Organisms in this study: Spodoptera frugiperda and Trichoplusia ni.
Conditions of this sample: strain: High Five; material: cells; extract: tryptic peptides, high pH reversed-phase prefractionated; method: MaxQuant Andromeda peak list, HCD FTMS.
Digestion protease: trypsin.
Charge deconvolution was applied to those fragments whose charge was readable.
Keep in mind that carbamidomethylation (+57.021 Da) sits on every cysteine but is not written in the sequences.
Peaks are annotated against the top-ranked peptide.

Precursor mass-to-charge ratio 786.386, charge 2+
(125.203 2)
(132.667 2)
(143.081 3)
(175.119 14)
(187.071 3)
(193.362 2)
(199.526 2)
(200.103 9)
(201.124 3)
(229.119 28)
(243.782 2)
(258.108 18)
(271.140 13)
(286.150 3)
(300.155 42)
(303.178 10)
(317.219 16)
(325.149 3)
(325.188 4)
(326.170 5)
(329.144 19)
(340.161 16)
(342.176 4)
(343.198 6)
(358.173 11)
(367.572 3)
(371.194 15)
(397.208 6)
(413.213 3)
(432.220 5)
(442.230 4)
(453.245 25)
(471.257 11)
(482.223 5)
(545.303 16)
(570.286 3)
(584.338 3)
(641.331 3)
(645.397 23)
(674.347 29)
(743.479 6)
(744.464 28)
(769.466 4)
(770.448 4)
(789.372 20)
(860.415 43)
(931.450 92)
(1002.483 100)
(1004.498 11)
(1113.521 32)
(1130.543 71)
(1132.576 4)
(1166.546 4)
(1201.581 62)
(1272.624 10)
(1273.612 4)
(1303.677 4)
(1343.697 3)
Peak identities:
175.12: y1 +R
303.18: y2 +Q
432.22: y3 +E
545.30: y4 +L
674.35: y5 +E
789.37: y6 +D
860.42: y7 +A
931.45: y8 +A
1002.48: y9 +A
1130.54: y10 +Q
1201.58: y11 +A
1272.62: y12 +A
229.12: b2 +LD
300.16: b3 +A
371.19: b4 +A
442.23: b5 +A
570.29: b6 +Q
641.33: b7 +A
286.15: y2-NH3
1113.52: y10-NH3
201.12: a2
343.20: a4
143.08: int(AA)
187.07: int(DA)
200.10: int(AQ)
258.11: int(EQ)
271.14: int(AAQ)
329.14: int(DAAA)
342.18: int(AAAQ)
Likeliest peptide: LDAAAQAAADELEQR (99%)
Elemental formula: C64H106N20O26; Matched intensity: 76%; Cleavages seen: 13 of 14; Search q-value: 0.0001; Protein: Uncharacterized protein LOC113495265 isoform X1 (LOC113495265, A0A7E5VN16); Location: 2201-2215; Organism: Trichoplusia ni